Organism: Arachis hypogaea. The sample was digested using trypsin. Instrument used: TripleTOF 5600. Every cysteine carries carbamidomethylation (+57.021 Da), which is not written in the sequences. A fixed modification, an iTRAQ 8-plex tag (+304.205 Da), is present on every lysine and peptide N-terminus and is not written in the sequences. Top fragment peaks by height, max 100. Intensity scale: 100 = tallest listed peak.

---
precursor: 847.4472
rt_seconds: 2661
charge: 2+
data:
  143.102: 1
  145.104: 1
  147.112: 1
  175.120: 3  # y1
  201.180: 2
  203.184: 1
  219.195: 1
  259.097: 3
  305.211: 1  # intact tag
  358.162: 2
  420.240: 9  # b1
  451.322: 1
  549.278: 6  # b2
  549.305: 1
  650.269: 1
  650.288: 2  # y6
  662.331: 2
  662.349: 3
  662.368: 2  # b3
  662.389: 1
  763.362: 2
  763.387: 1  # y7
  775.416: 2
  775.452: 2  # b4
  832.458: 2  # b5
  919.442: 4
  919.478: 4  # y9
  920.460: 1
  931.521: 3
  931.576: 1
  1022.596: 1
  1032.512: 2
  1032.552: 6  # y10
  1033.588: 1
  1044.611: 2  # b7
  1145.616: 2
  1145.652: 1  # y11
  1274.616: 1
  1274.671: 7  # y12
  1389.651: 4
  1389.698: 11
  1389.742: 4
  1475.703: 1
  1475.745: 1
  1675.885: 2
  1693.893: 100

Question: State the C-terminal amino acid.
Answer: Arginine (R).

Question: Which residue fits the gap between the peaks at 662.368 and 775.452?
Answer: A gap of 113.084 fits leucine or isoleucine (L/I), residue mass 113.084.

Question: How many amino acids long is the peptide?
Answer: Number of residues: 13.

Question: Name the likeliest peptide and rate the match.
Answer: {"DEILGVIGGMTER": "99%"}

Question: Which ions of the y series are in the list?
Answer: y1, y6, y7, y9, y10, y11 and y12.

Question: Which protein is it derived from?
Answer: Stress-response A/B barrel domain-containing protein (Ahy_A01g001696, A0A445EPH2), residues 181 to 193 (other genes whose proteins hold it: 1).

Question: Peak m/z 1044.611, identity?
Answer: Peak at m/z 1044.611, assigned b7: the first 7 residues (DEILGVI), charge 1+.